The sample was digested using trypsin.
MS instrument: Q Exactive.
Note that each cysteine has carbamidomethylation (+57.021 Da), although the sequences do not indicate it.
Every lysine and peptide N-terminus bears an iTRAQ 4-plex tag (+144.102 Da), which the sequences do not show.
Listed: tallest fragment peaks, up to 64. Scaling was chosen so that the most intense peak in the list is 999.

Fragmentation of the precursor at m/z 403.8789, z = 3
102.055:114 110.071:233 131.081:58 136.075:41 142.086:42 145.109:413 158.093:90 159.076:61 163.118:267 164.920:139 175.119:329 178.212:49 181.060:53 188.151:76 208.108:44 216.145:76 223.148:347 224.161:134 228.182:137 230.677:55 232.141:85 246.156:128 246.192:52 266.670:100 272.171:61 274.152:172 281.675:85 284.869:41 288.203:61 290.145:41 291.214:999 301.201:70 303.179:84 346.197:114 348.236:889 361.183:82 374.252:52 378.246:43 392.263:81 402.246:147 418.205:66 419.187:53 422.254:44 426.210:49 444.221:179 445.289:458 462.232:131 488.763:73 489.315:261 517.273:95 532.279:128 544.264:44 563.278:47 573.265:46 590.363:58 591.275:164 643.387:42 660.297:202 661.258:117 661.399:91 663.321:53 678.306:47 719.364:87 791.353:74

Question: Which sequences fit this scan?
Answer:
1) ESTESSPGK (prob. 0.99)

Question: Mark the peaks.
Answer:
m/z 102.06: imm(E)
m/z 145.11: whole tag
m/z 223.15: y3++
m/z 246.16: a1
m/z 274.15: b1
m/z 291.21: y1
m/z 348.24: y2
m/z 361.18: b2
m/z 444.22: b3-H2O
m/z 445.29: y3
m/z 462.23: b3
m/z 563.28: a4
m/z 573.27: b4-H2O
m/z 591.28: b4
m/z 660.30: b5-H2O
m/z 678.31: b5

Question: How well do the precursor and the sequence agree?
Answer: Error +1.7 ppm vs. calculated m/z 403.8782.